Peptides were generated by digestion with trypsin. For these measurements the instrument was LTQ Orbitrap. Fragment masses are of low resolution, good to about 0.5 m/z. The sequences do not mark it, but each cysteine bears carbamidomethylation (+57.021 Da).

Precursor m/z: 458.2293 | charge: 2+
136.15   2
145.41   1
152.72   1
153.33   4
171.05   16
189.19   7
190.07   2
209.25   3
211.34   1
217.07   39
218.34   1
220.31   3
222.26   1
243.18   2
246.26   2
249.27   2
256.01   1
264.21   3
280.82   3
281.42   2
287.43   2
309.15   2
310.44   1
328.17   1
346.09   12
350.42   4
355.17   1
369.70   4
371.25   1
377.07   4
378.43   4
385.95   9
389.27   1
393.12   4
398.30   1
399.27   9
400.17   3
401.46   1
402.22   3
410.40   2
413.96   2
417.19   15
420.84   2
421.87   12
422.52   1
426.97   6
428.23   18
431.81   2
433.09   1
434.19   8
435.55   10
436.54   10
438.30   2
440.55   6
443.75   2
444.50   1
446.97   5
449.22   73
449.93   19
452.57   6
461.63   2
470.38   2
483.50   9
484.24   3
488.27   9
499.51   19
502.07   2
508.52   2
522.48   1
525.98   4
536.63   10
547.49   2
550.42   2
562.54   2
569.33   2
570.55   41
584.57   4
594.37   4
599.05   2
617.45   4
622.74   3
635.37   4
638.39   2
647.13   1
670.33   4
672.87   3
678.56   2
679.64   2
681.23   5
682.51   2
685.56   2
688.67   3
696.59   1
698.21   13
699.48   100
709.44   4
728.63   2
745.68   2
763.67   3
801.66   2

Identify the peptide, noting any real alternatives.
TDEAAFQK(+6)
Match probability: 99%
Lower-ranked matches: none in contention

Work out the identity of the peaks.
y1-NH3 136.15, a2 189.19, b2 217.07, y2-NH3 264.21, b3 346.09, b4-H2O 399.27, b4-H2O M+1 400.17, b4 417.19, y3 428.23, precursor-H2O++ 449.22, b5 488.27, y4 499.51, y5 570.55, b6 635.37, y6 699.48

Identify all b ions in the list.
b2, b3, b4, b5 and b6.